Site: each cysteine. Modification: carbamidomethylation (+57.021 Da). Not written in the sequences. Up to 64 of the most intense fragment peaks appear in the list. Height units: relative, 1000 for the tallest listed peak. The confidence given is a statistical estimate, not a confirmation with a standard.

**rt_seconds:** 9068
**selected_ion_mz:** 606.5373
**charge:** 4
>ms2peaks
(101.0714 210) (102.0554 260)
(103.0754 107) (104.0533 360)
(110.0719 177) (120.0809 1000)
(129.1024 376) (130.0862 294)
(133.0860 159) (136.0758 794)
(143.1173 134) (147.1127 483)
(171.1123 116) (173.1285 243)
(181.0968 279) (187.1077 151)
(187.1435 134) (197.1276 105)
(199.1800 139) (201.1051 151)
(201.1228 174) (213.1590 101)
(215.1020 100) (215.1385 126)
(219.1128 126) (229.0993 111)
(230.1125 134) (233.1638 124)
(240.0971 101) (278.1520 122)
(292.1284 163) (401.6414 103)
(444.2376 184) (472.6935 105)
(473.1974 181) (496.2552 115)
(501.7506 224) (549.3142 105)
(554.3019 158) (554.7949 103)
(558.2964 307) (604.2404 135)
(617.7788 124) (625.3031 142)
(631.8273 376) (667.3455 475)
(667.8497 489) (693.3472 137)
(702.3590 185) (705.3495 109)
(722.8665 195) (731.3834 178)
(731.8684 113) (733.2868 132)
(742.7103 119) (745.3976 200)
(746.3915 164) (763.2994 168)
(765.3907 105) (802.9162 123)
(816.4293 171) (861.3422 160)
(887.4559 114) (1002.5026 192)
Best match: MPPYDEQTQAFIDAAQEARNK (99%)
Elemental formula: C104H159N29O36S; Calculated monoisotopic mass: 2422.1223 Da; Precursor error: -0.9 ppm; Share of listed intensity explained: 60%; Backbone bonds with an ion: 13 of 20; Protein's organism: Homo sapiens
Annotated peaks: 147.1127 = y1 +K; 745.3976 = y6; 816.4293 = y7 +A; 887.4559 = y8 +A; 444.2376 = y8^2+; 1002.5026 = y9 +D; 501.7506 = y9^2+; 558.2964 = y10^2+ +I; 631.8273 = y11^2+ +F; 667.3455 = y12^2+ +A; 731.3834 = y13^2+ +Q; 229.0993 = b2 +MP; 604.2404 = b5 +PYD; 733.2868 = b6 +E; 861.3422 = b7 +Q; 129.1024 = y1-H2O; 130.0862 = y1-NH3; 722.8665 = y13-NH3^2+; 201.1051 = a2; 219.1128 = internal AF; 230.1125 = internal QT; 101.0714 = Imm-Q; 102.0554 = Imm-E; 104.0533 = Imm-M; 120.0809 = Imm-F; 136.0758 = Imm-Y; 667.8497 = y12^2+ isotope

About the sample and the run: The sample was prepared from Homo sapiens. Recorded for this sample: material: colorectal tissue, microdissected cells (FFPE); clinical group: adenoma. Proteolytic enzyme: trypsin. Peptide fragmentation: HCD.